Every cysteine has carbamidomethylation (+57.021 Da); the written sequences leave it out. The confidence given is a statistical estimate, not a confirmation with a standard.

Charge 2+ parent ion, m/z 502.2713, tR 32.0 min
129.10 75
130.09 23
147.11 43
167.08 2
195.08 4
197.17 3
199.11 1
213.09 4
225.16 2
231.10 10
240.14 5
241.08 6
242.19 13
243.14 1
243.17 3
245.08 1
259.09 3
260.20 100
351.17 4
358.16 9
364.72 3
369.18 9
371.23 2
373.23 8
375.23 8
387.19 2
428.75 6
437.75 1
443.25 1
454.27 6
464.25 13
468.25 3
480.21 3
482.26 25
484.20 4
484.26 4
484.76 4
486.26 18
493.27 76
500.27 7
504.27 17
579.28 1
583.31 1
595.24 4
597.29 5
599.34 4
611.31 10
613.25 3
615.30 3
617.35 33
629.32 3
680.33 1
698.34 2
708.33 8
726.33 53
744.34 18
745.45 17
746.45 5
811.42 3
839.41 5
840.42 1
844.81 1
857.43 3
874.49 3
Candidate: EEKLEDLK
Confidence in the match: 99%
Mods: none
Formula: C43H74N10O17
Monoisotopic mass: 1002.5233 Da
Precursor mass error: +4.7 ppm
Intensity explained: 85%
Backbone bonds with an ion: 7 of 7
Precursor neutral mass: 1002.528 Da
Residues whose order the peaks leave open: none
Explained peaks:
129.10 75 y1-H2O
130.09 23 y1-NH3
147.11 43 y1
167.08 2 n/a
195.08 4 n/a
197.17 3 n/a
199.11 1 n/a
213.09 4 n/a
225.16 2 n/a
231.10 10 a2
240.14 5 n/a
241.08 6 b2-H2O
242.19 13 y2-H2O
243.14 1 LE internal
243.17 3 y2-NH3
245.08 1 ED internal
259.09 3 b2
260.20 100 y2
351.17 4 n/a
358.16 9 LED internal
364.72 3 y6-NH3(2+)
369.18 9 b3-H2O
371.23 2 EKL internal
373.23 8 y6(2+)
375.23 8 y3
387.19 2 b3
428.75 6 y7-H2O(2+)
437.75 1 y7(2+)
443.25 1 n/a
454.27 6 n/a
464.25 13 n/a
468.25 3 n/a
480.21 3 n/a
482.26 25 b4-H2O
484.20 4 n/a
484.26 4 n/a
484.76 4 n/a
486.26 18 y4-H2O
493.27 76 p-H2O(2+)
500.27 7 b4
504.27 17 y4
579.28 1 n/a
583.31 1 n/a
595.24 4 n/a
597.29 5 n/a
599.34 4 y5-H2O
611.31 10 b5-H2O
613.25 3 n/a
615.30 3 n/a
617.35 33 y5
629.32 3 b5
680.33 1 n/a
698.34 2 n/a
708.33 8 n/a
726.33 53 b6-H2O
744.34 18 b6
745.45 17 y6
746.45 5 n/a
811.42 3 n/a
839.41 5 n/a
840.42 1 n/a
844.81 1 n/a
857.43 3 b7
874.49 3 y7

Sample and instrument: The sample under study is from Homo sapiens. Proteins were subjected to digestion with trypsin. The data were collected using HCD fragmentation.